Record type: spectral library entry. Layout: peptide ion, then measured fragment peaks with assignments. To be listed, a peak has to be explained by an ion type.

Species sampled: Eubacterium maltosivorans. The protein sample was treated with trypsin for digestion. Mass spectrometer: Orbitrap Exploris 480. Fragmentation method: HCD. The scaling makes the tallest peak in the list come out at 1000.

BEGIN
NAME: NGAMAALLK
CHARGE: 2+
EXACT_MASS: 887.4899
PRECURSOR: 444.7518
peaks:
peak_mz = 104.0530, abundance = 472, id = imm M
peak_mz = 129.1023, abundance = 377, id = y1-H2O
peak_mz = 130.0861, abundance = 276, id = y1-NH3
peak_mz = 144.0756, abundance = 324, id = a2
peak_mz = 147.1127, abundance = 730, id = y1
peak_mz = 172.0714, abundance = 526, id = b2
peak_mz = 185.1280, abundance = 212, id = internal-AL
peak_mz = 243.1078, abundance = 347, id = b3
peak_mz = 260.1980, abundance = 595, id = y2
peak_mz = 515.3555, abundance = 728, id = y5
peak_mz = 646.3957, abundance = 1000, id = y6
peak_mz = 774.4502, abundance = 368, id = y8
END
Probability correct: 0.99

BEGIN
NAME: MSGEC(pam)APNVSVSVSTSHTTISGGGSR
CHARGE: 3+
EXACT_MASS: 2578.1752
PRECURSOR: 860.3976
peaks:
peak_mz = 104.0527, abundance = 71, id = imm M
peak_mz = 187.0705, abundance = 52, id = internal-GE
peak_mz = 212.1029, abundance = 86, id = internal-PN
peak_mz = 219.0796, abundance = 59, id = b2
peak_mz = 274.1024, abundance = 47, id = internal-SGE
peak_mz = 276.1004, abundance = 54, id = b3
peak_mz = 311.1714, abundance = 83, id = internal-PNV
peak_mz = 361.1147, abundance = 46, id = internal-GEC(pam)
peak_mz = 398.2035, abundance = 49, id = internal-PNVS
peak_mz = 405.1427, abundance = 103, id = b4
peak_mz = 448.1467, abundance = 71, id = internal-SGEC(pam)
peak_mz = 520.2505, abundance = 78, id = y6
peak_mz = 579.1845, abundance = 53, id = b5
peak_mz = 632.2080, abundance = 59, id = b6-H2O
peak_mz = 650.2225, abundance = 111, id = b6
peak_mz = 717.3541, abundance = 56, id = y15(2+)
peak_mz = 734.3818, abundance = 71, id = y8
peak_mz = 810.4006, abundance = 213, id = y17(2+)
peak_mz = 835.4230, abundance = 92, id = y9
peak_mz = 916.9483, abundance = 67, id = y19(2+)
peak_mz = 917.4471, abundance = 106, id = y19(2+) 13C
peak_mz = 956.4736, abundance = 116, id = y20-H2O(2+)
peak_mz = 965.4836, abundance = 1000, id = y20(2+)
peak_mz = 972.4901, abundance = 82, id = y10
peak_mz = 1001.0114, abundance = 205, id = y21(2+)
peak_mz = 1059.5059, abundance = 61, id = y11
peak_mz = 1060.5061, abundance = 68, id = y11 13C
peak_mz = 1079.5332, abundance = 53, id = y22-NH3(2+)
peak_mz = 1088.0245, abundance = 134, id = y22(2+)
peak_mz = 1247.5999, abundance = 167, id = y13
peak_mz = 1346.6702, abundance = 64, id = y14
peak_mz = 1433.7031, abundance = 192, id = y15
peak_mz = 1619.8077, abundance = 61, id = y17
END
Probability correct: 0.90

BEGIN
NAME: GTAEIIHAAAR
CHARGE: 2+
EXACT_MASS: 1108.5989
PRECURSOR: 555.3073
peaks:
peak_mz = 212.1021, abundance = 431, id = b3-H2O
peak_mz = 331.1574, abundance = 209, id = a4
peak_mz = 359.1507, abundance = 269, id = b4
peak_mz = 388.2291, abundance = 281, id = y4
peak_mz = 440.7527, abundance = 223, id = y8(2+)
peak_mz = 476.2671, abundance = 448, id = y9(2+)
peak_mz = 525.2886, abundance = 920, id = y5
peak_mz = 638.3693, abundance = 1000, id = y6
peak_mz = 751.4571, abundance = 467, id = y7
peak_mz = 880.5031, abundance = 384, id = y8
END
Probability correct: 0.99